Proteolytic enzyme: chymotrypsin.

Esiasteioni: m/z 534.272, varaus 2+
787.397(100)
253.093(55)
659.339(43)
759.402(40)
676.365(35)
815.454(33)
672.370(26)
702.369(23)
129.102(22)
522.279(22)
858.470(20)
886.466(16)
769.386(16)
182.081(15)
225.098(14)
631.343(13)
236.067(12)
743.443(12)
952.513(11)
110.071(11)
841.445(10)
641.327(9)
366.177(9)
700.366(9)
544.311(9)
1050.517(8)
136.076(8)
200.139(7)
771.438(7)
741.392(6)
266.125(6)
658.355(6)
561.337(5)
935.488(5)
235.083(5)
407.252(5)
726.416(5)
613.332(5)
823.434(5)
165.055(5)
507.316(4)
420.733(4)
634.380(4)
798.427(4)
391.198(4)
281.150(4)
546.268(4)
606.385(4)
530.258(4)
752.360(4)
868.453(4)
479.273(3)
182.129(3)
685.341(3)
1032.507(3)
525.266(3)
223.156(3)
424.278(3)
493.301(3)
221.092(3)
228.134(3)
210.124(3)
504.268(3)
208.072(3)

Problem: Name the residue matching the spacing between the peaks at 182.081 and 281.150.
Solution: Here the gap is 99.069, a match for valine (V) with its residue mass of 99.068.

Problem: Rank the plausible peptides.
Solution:
* DHIRHQVY (secure)

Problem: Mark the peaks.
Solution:
imm H: 110.071
imm Y: 136.076
y1: 182.081
int QV-28: 200.139
a2: 225.098
int QV: 228.134
b2-18: 235.083
b2: 253.093
int HQ: 266.125
y2: 281.150
b3: 366.177
y3-18: 391.198
int HIR: 407.252
b4-18: 504.268
b4: 522.279
parent-18^2: 525.266
int HIRH: 544.311
y4: 546.268
a5: 631.343
b5-18: 641.327
b5: 659.339
y5-17: 685.341
y5: 702.369
a6: 759.402
b6-18: 769.386
b6: 787.397
y6-17: 798.427
y6: 815.454
a7: 858.470
b7-18: 868.453
b7: 886.466
y7-17: 935.488
y7: 952.513

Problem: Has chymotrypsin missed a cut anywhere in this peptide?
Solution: No missed sites.

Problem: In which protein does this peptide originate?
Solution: Mitochondrial Ribosomal Protein, Large (mrpl-39, Q4W5T0), residues 40 to 47.

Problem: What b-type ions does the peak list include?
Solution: b2, b3, b4, b5, b6 and b7.

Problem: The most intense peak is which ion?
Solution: m/z 787.397 is assigned as b6, that is, the first 6 residues (DHIRHQ), charge 1+.